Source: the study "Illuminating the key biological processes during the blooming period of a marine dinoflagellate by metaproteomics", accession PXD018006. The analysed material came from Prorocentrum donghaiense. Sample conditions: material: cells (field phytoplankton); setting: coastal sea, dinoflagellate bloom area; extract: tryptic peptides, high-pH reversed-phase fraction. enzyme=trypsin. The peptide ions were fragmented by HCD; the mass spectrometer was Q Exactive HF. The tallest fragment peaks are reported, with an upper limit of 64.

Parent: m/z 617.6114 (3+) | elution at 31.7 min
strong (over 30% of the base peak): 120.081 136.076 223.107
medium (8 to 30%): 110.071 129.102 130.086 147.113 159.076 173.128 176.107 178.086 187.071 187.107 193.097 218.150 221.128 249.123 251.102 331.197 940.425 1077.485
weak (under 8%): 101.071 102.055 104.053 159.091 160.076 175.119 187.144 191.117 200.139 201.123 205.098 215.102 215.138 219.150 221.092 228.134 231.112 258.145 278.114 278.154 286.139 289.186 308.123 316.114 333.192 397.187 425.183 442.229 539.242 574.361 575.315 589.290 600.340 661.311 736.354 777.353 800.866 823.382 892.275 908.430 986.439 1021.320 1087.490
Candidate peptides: not identified
Precursor neutral mass: 1849.812 Da